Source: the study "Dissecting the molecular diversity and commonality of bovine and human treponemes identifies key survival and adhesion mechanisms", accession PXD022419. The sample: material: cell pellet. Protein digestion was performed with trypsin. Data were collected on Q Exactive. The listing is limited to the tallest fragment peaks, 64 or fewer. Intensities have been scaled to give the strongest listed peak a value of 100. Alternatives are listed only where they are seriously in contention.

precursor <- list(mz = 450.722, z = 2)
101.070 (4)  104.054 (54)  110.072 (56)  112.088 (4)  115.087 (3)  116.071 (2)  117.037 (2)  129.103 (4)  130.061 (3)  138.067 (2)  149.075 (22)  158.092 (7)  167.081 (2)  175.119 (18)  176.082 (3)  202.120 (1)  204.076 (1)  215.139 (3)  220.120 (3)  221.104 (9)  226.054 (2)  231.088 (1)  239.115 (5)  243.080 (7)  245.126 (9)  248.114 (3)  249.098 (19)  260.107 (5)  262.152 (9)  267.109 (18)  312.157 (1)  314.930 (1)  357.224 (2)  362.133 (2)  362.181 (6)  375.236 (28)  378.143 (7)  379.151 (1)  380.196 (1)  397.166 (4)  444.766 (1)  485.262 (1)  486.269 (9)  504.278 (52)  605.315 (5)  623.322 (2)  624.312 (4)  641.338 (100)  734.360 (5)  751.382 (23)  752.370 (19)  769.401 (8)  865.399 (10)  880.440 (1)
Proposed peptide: MQHELSR
ID confidence: 99%
Modifications: none
Calculated monoisotopic mass: 899.4283 Da
Intensity explained: 82%
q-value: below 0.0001
Protein: Flagellar filament outer layer protein (HMPREF9195_02104, A0AA87TE87)
Residues the ladder does not order: none
Peak identities:
y(5)	641.338
imm H	110.072
imm M	104.054
y(4)	504.278
y(3)	375.236
y(6)-H2O	751.382
int HE-H2O	249.098
y(6)-NH3	752.370
int HE	267.109
y(1)	175.119
y(4)-H2O	486.269
y(2)	262.152
y(2)-NH3	245.126
y(6)	769.401
b(2)-NH3	243.080
y(1)-NH3	158.092
int HEL-H2O	362.181
int HE-CO	239.115
b(2)	260.107
b(3)	397.166
imm R-NH3	112.088
imm Q	101.070
y(5)-NH3	624.312
y(3)-H2O	357.224
y(5)-H2O	623.322
b(3)-H2O	379.151
int HEL	380.196